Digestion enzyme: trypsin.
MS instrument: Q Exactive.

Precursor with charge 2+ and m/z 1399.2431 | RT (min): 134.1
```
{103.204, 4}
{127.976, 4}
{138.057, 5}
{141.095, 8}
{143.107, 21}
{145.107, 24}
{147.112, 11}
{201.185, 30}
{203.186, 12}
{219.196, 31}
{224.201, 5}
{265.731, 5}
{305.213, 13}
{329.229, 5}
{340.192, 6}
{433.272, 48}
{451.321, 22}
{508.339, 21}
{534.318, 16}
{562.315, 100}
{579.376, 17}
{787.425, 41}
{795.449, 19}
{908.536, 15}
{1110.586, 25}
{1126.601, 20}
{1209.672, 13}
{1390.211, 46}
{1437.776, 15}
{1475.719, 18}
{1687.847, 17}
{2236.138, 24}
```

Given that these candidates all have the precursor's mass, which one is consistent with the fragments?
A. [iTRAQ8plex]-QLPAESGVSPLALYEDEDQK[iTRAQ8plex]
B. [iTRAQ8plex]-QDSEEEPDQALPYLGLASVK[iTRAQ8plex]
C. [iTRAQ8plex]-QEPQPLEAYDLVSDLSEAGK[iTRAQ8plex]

C, sequence [iTRAQ8plex]-QEPQPLEAYDLVSDLSEAGK[iTRAQ8plex].

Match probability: 0.99
Peak annotations: intact tag at 305.213; b1 at 433.272; y1 at 451.321; y2 at 508.339; a2 at 534.318; b2 at 562.315; y3 at 579.376; b4 at 787.425; y5 at 795.449; y6 at 908.536; y8 at 1110.586; b7 at 1126.601; y9 at 1209.672; precursor-H2O++ at 1390.211; y11 at 1437.776; b10 at 1475.719; y18 at 2236.138